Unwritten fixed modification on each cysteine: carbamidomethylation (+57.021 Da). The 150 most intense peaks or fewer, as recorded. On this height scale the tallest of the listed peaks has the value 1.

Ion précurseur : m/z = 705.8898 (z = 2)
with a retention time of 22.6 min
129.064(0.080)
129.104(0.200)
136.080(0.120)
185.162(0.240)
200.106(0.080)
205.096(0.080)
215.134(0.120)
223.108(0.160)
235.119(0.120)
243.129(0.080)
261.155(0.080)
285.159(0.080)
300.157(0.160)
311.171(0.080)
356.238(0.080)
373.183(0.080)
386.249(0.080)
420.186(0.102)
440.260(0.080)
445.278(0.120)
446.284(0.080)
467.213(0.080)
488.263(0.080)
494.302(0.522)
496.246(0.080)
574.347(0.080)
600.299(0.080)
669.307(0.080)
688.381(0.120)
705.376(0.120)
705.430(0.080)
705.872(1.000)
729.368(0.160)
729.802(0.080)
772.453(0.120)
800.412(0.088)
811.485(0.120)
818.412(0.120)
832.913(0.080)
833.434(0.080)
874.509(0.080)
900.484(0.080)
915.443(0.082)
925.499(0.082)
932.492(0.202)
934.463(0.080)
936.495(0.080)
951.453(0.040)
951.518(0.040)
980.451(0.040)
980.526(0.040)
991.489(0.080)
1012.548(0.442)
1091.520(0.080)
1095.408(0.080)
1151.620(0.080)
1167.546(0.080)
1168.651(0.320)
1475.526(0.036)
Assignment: EIGVSNFAVPHLK
Probability: 99%
Alternative assignments: nothing close
Modifications: none | Calculated monoisotopic mass: 1409.7667 Da | Mass error: -1.2 ppm | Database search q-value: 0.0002 | Order not fixed by the main ion series: E1-I2, S5-N6, F7-A8, P10-K13
Fragment matches:
ion	m/z
y4+	494.302
y7+	811.485
y9+	1012.548
y11+	1168.651
b2+	243.129
b3+	300.157
b6+	600.299
b8+	818.412
y1-H2O+	129.104
y11-NH3+	1151.620
b7-H2O+	729.368
SNFA internal	420.186

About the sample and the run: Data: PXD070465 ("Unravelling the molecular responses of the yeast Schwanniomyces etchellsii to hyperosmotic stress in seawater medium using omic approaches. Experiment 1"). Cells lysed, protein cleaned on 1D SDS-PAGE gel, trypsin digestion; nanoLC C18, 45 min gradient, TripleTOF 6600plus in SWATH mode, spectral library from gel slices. Digested with trypsin. Acquisition instrument: TripleTOF 6600+.